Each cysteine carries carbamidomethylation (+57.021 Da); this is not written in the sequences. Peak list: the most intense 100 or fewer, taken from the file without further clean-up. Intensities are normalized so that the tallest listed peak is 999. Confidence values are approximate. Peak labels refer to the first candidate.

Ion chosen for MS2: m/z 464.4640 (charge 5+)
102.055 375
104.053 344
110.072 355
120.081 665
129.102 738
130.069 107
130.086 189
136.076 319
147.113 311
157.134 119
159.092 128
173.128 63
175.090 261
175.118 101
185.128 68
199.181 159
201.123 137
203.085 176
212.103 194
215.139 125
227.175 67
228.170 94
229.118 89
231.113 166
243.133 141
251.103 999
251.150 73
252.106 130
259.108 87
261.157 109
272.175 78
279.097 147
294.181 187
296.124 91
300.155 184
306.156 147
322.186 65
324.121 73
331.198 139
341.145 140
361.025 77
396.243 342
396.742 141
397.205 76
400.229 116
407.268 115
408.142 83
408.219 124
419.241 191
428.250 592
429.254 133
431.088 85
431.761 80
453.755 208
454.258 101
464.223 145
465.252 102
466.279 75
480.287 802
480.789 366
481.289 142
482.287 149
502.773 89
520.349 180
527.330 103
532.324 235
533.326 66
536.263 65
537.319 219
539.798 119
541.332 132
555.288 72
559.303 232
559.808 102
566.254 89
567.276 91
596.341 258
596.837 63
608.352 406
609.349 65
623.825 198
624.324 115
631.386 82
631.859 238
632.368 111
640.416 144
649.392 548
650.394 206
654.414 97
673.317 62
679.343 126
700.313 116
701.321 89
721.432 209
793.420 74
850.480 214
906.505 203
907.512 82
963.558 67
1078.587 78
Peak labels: 147.113: y1; 331.198: y3; 428.250: y4; 541.332: y5; 654.414: y6; 396.243: y7(2+); 431.761: y8(2+); 480.287: y9(2+); 228.170: b2; 793.420: b7; 906.505: b8; 453.755: b8(2+); 559.303: b10(2+); 623.825: b11(2+); 129.102: y1-18; 130.086: y1-17; 300.155: int(LEG); 306.156: int(PAH); 322.186: int(AHL); 341.145: int(PNE); 419.241: int(LPAH); 532.324: int(PAHLL); 102.055: immonium E; 110.072: immonium H; 396.742: y7(2+) 13C; 429.254: y4 13C; 454.258: b8(2+) 13C; 480.789: y9(2+) 13C; 481.289: y9(2+) 13C2; 533.326: int(PAHLL) 13C; 559.808: b10(2+) 13C; 624.324: b11(2+) 13C; 907.512: b8 13C
Top hit: VKLEGHELPNELPAHLLPPSK
Estimated confidence: 99%
Competing matches: none found
Modifications: none
Calculated monoisotopic mass: 2317.2794 Da
Precursor error: +1.8 ppm
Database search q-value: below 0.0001
Source protein: EH domain-containing protein 3 (EHD3, Q9NZN3)
Protein positions: 510-530
Organism: Homo sapiens
Looks chimeric with: MALDIEIAAYRK/3 at m/z 465.26, with 203.085: b2; 466.279: y3; 608.352: y5; 721.432: y6; 850.480: y7; 963.558: y8; 1078.587: y9

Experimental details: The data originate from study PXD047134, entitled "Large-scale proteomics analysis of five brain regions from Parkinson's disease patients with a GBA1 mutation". Source species: Homo sapiens. Sample details: material: brain tissue; clinical group: idiopathic Parkinson's disease. Protease used: trypsin. The peptide ions were fragmented by HCD; the mass spectrometer was Q Exactive HF.